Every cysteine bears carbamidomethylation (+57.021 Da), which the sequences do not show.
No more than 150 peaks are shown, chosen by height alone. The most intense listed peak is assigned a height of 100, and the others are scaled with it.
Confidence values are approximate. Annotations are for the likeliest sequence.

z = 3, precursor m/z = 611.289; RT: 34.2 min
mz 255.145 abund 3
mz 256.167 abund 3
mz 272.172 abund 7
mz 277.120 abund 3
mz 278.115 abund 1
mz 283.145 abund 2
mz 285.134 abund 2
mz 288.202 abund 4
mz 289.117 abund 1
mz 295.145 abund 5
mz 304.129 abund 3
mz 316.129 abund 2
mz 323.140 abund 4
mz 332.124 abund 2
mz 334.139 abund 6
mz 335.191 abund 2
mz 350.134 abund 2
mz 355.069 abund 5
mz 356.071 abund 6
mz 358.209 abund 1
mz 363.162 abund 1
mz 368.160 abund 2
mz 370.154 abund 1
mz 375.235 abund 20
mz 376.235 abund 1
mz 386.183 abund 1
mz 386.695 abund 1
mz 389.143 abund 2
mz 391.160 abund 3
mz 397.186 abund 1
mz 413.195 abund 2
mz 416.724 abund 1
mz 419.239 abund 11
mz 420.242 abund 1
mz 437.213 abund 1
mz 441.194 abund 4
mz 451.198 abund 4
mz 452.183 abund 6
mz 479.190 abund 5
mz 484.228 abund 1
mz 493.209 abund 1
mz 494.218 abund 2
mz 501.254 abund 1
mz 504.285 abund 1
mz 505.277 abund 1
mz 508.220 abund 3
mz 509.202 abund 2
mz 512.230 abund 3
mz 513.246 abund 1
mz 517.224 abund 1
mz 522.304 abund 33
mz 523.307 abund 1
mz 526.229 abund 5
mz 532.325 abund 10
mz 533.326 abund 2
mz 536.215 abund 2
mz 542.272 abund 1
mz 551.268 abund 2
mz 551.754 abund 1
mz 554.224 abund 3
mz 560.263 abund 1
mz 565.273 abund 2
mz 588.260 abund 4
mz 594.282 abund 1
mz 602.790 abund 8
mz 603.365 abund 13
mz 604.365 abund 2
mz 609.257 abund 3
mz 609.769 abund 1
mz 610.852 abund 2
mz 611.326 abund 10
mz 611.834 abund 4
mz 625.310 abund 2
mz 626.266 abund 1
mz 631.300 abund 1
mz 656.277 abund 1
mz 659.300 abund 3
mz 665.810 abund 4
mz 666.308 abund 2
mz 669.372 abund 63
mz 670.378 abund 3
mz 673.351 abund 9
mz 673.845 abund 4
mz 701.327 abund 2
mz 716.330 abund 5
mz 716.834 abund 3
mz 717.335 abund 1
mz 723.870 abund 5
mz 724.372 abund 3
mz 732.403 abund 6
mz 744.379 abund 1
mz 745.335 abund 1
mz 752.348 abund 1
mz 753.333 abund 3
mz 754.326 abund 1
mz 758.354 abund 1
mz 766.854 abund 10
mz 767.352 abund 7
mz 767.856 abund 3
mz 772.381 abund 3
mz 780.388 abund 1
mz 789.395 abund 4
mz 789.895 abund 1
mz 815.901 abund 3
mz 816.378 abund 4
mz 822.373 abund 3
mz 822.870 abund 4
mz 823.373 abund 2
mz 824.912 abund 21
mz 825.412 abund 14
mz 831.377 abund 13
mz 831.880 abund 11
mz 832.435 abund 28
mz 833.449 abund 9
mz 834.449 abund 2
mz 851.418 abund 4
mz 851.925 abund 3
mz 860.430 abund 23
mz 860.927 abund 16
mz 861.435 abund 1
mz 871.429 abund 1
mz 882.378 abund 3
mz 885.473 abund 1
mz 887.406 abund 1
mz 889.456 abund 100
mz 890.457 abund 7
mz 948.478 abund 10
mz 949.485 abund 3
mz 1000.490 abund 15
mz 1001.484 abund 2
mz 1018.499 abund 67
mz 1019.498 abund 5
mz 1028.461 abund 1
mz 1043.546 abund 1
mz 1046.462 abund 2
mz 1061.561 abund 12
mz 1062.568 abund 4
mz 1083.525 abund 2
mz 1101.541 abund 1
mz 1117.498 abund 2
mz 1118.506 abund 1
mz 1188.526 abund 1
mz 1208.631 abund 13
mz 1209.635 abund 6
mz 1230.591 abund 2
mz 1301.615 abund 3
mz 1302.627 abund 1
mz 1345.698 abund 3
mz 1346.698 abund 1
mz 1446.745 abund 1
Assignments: y14 2+ 831.377, y14 2+ iso1 831.880, y13 2+ 766.854, y13 2+ iso1 767.352, y12 2+ 716.330, y11 2+ 665.810, y14-NH3 2+ 822.870, b8 851.418, y6 753.333, y12 2+ iso1 716.834, y10 2+ 609.257, y14-H2O 2+ 822.373, y13 2+ iso2 767.856, y7 882.378, y11 2+ iso1 666.308, y4 565.273, y4 2+ 283.145, y14-NH3 2+ iso1 823.373, y6-H2O 2+ 368.160, y3 437.213, y12 2+ iso2 717.335, b7 752.348, y13-NH3 2+ 758.354
Proposed sequence: GLETTLDVVEGMQFDR + a sodium ion in place of a proton (+21.982 Da) (site open)
Chance of being right: 40%
Precursor neutral mass: 1830.845 Da

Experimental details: Source species: Myxococcus xanthus DK 1622. Experimental condition: strain: DK1622 background; material: cells. The protease used was trypsin. For these measurements the instrument was Orbitrap Exploris 480 and fragmentation was done by HCD.